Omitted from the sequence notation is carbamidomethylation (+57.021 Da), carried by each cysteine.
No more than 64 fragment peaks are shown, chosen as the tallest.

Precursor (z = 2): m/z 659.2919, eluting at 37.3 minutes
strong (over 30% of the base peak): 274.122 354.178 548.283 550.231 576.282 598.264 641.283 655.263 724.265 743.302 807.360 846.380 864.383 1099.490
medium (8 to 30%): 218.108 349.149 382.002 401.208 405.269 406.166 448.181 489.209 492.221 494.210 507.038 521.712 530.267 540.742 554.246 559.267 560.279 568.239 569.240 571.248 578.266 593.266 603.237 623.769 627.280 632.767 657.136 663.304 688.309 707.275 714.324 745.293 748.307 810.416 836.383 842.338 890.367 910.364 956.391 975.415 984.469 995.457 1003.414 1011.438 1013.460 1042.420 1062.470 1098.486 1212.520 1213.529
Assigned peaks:
y7	568.24
y8	655.26
y12	1003.41
b7	576.28
b8	663.30
b10	807.36
b11	864.38
b12	1011.44
b13	1098.49
b15	1212.52
y7-H2O	550.23
y13-H2O	1042.42
b5-H2O	354.18
b11-H2O	846.38
a7	548.28
a11	836.38
internal GGFS	349.15
b15 iso1	1213.53
Rank 1: GSLGGGFSSGGFSGGS
Confidence: 0.99
Competing matches: none
Chemical formula: C55H80N16O22 | Calculated monoisotopic mass: 1316.5633 Da | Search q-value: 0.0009 | Protein: Keratin, type I cytoskeletal 10 (KRT10, P13645) | Species: Homo sapiens | Cleavage: one end was not made by the enzyme

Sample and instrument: The biological material was derived from Arabidopsis thaliana. Conditions of this sample: material: flower buds; treatment: pull-down with RFP-Trap; extract: formaldehyde cross-linked RFP-Trap immunoprecipitate. Proteolysis: trypsin. Acquisition instrument: timsTOF Pro 2.